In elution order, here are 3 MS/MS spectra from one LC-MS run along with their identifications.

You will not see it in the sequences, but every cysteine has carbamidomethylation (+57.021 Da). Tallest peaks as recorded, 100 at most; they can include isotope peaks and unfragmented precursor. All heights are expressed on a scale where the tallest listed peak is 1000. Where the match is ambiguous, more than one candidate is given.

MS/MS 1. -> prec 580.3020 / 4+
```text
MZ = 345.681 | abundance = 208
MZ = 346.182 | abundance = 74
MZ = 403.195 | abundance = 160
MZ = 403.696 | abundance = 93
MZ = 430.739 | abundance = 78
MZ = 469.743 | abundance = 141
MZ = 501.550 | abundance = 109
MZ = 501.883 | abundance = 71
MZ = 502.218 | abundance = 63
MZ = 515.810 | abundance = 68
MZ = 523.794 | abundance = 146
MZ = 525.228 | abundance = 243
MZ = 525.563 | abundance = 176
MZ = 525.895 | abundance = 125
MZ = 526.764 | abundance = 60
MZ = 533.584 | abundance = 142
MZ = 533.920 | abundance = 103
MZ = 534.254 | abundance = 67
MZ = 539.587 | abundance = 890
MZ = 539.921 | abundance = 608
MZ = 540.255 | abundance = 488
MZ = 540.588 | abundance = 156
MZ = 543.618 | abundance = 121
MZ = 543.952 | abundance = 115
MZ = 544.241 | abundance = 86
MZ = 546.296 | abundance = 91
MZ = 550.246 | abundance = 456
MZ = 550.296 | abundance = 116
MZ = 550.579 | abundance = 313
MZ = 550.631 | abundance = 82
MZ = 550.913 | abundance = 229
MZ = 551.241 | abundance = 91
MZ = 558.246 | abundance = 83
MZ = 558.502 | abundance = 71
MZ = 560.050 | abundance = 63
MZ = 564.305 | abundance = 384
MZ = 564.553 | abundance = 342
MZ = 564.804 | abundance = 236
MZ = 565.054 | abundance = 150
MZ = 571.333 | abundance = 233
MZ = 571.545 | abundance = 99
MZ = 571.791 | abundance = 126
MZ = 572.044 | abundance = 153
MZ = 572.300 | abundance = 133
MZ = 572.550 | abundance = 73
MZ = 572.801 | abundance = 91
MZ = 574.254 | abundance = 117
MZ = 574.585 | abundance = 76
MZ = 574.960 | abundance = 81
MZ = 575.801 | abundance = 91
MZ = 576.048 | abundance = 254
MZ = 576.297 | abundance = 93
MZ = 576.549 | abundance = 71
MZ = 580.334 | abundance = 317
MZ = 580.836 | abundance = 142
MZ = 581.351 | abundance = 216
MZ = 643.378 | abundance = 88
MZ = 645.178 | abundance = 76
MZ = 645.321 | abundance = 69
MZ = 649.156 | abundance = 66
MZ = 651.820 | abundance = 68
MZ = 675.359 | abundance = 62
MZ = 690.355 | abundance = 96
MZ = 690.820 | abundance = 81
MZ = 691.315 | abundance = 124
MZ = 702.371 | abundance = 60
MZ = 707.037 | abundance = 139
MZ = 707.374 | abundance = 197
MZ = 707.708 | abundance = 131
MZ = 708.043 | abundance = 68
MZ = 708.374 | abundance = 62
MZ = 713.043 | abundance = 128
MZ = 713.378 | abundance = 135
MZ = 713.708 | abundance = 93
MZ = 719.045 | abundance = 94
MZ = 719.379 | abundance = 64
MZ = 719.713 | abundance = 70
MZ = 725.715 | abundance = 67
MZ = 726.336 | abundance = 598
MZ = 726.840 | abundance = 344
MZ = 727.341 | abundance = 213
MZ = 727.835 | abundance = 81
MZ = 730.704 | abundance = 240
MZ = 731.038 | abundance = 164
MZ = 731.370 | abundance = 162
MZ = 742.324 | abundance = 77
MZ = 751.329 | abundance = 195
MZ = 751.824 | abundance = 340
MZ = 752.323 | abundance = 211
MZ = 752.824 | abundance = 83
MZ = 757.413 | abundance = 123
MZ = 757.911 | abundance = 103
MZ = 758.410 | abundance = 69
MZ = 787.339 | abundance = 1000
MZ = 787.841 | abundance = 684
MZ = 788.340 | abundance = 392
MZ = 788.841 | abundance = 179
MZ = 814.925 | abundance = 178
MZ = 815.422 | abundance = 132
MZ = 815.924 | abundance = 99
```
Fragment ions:
546.296: y4
690.355: y6
345.681: y6++
403.195: y7++
730.704: y19+++
757.413: b13++
814.925: b14++
543.618: b14+++
713.043: b19+++
564.305: precursor-CH4SO++++
575.801: precursor-H2O++++
576.048: precursor-NH3++++
346.182: y6++ M+1
403.696: y7++ M+1
543.952: b14+++ M+1
564.553: precursor-CH4SO++++ M+1
564.804: precursor-CH4SO++++ M+2
565.054: precursor-CH4SO++++ M+3
576.297: precursor-NH3++++ M+1
576.549: precursor-NH3++++ M+2
713.378: b19+++ M+1
713.708: b19+++ M+2
731.038: y19+++ M+1
731.370: y19+++ M+2
757.911: b13++ M+1
758.410: b13++ M+2
815.422: b14++ M+1
815.924: b14++ M+2
Ranking:
- KM[Oxidation]NARVKDIVLNDDGSVKHY, almost certain
PTMs: oxidation on M2
Order not shown by the fragments: M2-D13, G15-S16, V17-H19

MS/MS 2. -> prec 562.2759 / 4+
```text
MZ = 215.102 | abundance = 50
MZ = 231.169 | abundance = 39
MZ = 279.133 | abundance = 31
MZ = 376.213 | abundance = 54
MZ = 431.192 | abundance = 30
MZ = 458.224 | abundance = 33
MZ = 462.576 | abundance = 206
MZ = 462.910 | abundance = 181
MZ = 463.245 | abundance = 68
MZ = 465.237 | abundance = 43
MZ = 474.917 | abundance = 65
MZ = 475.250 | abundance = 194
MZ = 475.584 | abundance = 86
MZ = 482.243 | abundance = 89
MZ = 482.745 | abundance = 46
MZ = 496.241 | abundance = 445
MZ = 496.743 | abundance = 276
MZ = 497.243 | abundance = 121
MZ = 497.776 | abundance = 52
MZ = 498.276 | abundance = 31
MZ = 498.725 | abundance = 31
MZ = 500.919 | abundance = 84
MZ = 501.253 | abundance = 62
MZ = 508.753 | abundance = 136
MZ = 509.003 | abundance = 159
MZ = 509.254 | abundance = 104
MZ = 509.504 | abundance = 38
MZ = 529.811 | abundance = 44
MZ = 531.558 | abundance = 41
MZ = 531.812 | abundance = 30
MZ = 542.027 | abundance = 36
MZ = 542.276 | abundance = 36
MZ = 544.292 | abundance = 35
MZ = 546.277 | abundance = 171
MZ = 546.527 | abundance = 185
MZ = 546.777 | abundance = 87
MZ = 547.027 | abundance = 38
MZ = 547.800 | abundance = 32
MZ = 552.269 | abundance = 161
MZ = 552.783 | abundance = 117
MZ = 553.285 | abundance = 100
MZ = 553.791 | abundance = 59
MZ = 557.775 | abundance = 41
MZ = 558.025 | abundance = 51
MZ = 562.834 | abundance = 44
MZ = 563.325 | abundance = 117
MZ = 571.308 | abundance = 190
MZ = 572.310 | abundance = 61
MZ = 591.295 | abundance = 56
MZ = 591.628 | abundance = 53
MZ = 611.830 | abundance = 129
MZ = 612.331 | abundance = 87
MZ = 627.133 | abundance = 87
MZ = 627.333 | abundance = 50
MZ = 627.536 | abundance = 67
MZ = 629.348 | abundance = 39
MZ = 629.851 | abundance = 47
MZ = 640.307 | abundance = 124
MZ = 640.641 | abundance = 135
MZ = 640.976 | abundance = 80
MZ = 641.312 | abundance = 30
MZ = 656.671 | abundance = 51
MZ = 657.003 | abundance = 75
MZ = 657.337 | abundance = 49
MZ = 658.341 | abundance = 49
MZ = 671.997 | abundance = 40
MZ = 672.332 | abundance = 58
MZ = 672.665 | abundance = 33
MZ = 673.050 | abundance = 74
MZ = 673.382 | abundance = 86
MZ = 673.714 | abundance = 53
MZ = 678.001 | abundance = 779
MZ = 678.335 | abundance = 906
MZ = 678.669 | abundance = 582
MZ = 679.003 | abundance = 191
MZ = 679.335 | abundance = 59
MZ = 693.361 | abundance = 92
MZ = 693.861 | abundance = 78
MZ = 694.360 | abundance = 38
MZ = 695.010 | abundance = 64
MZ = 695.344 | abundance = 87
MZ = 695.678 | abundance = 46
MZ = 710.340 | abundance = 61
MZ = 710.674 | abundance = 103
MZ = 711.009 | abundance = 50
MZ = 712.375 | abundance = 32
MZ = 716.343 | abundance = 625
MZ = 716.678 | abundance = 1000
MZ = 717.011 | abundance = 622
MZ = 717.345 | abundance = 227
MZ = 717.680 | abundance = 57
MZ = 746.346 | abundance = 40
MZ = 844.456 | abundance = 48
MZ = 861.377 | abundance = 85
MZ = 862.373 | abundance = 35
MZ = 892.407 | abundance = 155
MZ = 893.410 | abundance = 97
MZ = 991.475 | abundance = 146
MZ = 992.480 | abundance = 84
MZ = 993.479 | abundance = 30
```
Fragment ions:
376.213: y6++
497.776: y8++
611.830: y10++
693.361: y11++
462.576: y11+++
500.919: y12+++
591.295: y14+++
640.307: y15+++
678.001: y16+++
508.753: y16++++
716.343: y17+++
215.102: b2
746.346: b6
861.377: b7
431.192: b7++
546.277: precursor-CH4SO++++
557.775: precursor-H2O++++
558.025: precursor-NH3++++
462.910: y11+++ M+1
463.245: y11+++ M+2
498.276: y8++ M+1
501.253: y12+++ M+1
509.003: y16++++ M+1
509.254: y16++++ M+2
509.504: y16++++ M+3
546.527: precursor-CH4SO++++ M+1
546.777: precursor-CH4SO++++ M+2
547.027: precursor-CH4SO++++ M+3
591.628: y14+++ M+1
612.331: y10++ M+1
640.641: y15+++ M+1
640.976: y15+++ M+2
641.312: y15+++ M+3
678.335: y16+++ M+1
678.669: y16+++ M+2
679.003: y16+++ M+3
693.861: y11++ M+1
694.360: y11++ M+2
716.678: y17+++ M+1
717.011: y17+++ M+2
717.345: y17+++ M+3
862.373: b7 M+1
Ranking:
- VDLM[Oxidation]RDDYVEKDRSRGIY, almost certain
PTMs: oxidation on M4
Order not shown by the fragments: R5-D6, V9-E10, K11-D12, R13-Y18

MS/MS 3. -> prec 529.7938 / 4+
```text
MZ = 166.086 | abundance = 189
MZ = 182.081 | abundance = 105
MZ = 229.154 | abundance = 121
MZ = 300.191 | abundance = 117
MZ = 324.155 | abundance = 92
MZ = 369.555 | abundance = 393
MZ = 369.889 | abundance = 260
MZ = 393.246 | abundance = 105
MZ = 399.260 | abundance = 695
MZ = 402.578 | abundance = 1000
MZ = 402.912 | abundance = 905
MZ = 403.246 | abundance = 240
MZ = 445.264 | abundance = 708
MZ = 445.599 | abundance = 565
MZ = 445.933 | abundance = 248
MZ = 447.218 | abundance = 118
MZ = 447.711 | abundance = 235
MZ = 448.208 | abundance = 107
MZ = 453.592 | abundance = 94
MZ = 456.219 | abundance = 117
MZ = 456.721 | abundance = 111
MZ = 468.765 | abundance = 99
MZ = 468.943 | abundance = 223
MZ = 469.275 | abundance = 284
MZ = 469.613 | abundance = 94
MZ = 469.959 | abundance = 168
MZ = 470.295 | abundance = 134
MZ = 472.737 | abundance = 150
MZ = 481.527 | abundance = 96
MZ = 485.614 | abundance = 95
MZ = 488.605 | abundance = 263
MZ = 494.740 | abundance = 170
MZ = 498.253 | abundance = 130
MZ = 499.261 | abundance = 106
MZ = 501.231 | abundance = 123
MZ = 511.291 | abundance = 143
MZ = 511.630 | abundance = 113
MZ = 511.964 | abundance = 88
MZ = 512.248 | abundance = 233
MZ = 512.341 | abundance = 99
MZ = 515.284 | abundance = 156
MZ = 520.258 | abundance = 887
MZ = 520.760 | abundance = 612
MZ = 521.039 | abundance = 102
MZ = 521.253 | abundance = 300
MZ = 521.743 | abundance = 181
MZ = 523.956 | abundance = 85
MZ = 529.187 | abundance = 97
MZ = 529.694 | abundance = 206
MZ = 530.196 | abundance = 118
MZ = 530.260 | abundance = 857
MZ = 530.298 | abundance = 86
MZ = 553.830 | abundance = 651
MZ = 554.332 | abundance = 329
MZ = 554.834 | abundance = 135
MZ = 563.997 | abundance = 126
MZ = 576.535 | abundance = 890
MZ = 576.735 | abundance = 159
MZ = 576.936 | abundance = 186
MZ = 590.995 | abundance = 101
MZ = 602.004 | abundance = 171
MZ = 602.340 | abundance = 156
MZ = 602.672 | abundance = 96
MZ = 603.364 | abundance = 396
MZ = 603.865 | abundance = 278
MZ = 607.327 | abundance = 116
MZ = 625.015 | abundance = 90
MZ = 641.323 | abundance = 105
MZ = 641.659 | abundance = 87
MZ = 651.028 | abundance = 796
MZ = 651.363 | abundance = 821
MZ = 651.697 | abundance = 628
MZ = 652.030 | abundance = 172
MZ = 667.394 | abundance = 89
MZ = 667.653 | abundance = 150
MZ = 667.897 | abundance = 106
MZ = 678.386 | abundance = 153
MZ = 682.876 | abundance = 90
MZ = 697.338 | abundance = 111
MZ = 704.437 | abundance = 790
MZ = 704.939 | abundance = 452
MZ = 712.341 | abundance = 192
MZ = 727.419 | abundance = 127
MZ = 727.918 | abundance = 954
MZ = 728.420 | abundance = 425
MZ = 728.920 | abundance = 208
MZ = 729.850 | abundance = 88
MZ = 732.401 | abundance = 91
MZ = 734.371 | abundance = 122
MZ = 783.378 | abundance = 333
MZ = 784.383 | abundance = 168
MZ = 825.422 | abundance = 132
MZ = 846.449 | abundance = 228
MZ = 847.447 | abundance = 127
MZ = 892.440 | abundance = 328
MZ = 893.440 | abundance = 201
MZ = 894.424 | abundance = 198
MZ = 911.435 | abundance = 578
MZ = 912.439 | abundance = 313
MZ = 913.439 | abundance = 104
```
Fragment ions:
166.086: y1
712.341: y5
783.378: y6
911.435: y7
456.219: y7++
553.830: b9++
369.555: b9+++
603.364: b10++
402.578: b10+++
667.394: b11++
445.264: b11+++
468.943: b12+++
602.004: b15+++
651.028: b16+++
447.218: y7-H2O++
447.711: y7-NH3++
369.889: b9+++ M+1
402.912: b10+++ M+1
403.246: b10+++ M+2
445.599: b11+++ M+1
445.933: b11+++ M+2
448.208: y7-NH3++ M+1
456.721: y7++ M+1
469.275: b12+++ M+1
469.613: b12+++ M+2
554.332: b9++ M+1
554.834: b9++ M+2
602.340: b15+++ M+1
602.672: b15+++ M+2
603.865: b10++ M+1
651.363: b16+++ M+1
651.697: b16+++ M+2
652.030: b16+++ M+3
667.897: b11++ M+1
784.383: y6 M+1
912.439: y7 M+1
913.439: y7 M+2
Ranking:
- RRERLPANLVQAQRDFF, almost certain
PTMs: none
Order not shown by the fragments: R1-L9, Q13-D15

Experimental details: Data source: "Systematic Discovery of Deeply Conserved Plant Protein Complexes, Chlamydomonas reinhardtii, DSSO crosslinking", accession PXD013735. Source species: Chlamydomonas reinhardtii. Co-fractionation and crosslinking mass spectrometry to discover conserved protein complexes in Chlamydomonas reinhardtii. A native cell extract was separated by size exclusion chromatography. Each fraction was crosslinked with DSSO and digested with trypsin or chymotrypsin, and each digest was run twice. The enzyme used for digestion was chymotrypsin. Acquisition details: instrument Orbitrap Fusion Lumos, fragmentation CID.